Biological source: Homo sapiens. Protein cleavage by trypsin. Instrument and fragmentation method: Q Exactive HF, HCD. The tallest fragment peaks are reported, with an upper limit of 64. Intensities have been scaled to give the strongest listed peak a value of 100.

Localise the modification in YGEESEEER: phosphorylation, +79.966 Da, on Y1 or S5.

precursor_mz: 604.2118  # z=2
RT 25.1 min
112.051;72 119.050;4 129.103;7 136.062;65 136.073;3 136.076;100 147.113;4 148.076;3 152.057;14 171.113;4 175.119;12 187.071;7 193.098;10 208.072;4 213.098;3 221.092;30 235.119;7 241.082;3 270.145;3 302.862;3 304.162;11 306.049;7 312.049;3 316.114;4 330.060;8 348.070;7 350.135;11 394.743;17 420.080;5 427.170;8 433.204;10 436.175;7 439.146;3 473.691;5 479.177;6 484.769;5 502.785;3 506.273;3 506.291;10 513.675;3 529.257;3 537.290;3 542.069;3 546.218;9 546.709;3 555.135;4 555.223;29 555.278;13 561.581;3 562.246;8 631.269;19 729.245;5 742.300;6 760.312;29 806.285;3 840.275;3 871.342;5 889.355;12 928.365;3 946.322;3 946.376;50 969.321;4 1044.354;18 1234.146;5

Assigned site S5: YGEES(ph)EEER. The fragment evidence, b2 at 221.092, b3 at 350.135 and y8 at 1044.354, agrees with S5 but not with Y1.

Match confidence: confident
Fragment matches: immonium Y = 136.076, y1 = 175.119, internal GE = 187.071, a2 = 193.098, b2 = 221.092, y2 = 304.162, internal GEE = 316.114, b3 = 350.135, y3 = 433.204, y8-98^2 = 473.691, b4 = 479.177, y8-18^2 = 513.675, internal EES(ph)E = 555.135, prec-98^2 = 555.223, y4 = 562.246, y5-98 = 631.269, y5 = 729.245, y6-98 = 760.312, b7-98 = 806.285, y6-18 = 840.275, y7-98 = 889.355, y8-98 = 946.376, y7-18 = 969.321, y8 = 1044.354